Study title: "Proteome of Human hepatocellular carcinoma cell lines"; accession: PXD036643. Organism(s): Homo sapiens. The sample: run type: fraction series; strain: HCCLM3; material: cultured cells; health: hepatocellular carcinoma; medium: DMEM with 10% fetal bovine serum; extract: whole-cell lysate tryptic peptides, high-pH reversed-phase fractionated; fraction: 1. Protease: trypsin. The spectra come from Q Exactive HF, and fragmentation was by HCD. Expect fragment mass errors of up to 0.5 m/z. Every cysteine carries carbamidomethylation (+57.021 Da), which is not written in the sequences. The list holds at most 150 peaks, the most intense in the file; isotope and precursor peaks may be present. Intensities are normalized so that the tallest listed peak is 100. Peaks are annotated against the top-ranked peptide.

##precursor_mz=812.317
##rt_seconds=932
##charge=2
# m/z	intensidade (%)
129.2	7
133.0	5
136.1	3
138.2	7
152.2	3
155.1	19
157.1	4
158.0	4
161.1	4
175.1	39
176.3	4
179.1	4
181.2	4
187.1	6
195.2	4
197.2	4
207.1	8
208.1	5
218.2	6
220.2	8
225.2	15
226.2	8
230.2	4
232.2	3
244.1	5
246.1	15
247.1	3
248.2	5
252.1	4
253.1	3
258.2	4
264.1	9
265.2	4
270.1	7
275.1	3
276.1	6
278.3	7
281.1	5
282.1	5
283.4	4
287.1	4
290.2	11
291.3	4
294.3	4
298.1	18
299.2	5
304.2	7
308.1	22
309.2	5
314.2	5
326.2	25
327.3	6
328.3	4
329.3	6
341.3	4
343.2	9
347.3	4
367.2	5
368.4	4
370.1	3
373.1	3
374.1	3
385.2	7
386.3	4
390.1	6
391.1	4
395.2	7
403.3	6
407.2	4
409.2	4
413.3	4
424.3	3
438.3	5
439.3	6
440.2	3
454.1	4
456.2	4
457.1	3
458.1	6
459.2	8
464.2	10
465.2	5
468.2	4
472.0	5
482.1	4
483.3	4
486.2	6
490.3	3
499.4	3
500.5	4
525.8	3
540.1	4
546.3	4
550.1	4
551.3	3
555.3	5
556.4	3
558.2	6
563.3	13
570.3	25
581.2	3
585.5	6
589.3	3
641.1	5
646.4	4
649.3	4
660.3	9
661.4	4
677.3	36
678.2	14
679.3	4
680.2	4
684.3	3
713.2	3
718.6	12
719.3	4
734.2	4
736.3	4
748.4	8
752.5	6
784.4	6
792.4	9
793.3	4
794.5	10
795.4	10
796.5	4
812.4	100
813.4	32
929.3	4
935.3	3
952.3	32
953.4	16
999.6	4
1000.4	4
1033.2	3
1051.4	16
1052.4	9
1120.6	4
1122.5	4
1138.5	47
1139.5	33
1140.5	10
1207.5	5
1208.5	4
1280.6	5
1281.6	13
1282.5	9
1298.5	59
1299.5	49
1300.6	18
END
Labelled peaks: {"1298.5": "y10", "1299.5": "y10 M+1", "1138.5": "y9", "175.1": "y1", "677.3": "y5", "1139.5": "y9 M+1", "952.3": "y7", "326.2": "b3", "308.1": "b3-H2O", "298.1": "a3", "1051.4": "y8", "953.4": "y7 M+1", "678.2": "y5 M+1", "563.3": "y4", "660.3": "y5-NH3", "792.4": "y6", "1052.4": "y8 M+1", "304.2": "y2", "385.2": "y3-H2O", "403.3": "y3", "458.1": "a4", "486.2": "b4", "555.3": "b5-H2O", "661.4": "y5-NH3 M+1", "929.3": "b8-H2O", "793.3": "y6 M+1", "546.3": "y4-NH3", "157.1": "y1-H2O", "468.2": "b4-H2O", "161.1": "a2", "935.3": "y7-NH3"}
Best hit: TSHCSVCDNCVER, 99%
Chemical formula: C60H98N22O25S3; Share of listed intensity explained: 40%; Cleavages seen: 10 of 12; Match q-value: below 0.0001; Protein's organism: Homo sapiens; Observed mass: 1622.619 Da; Order not fixed by the main ion series: T1-H3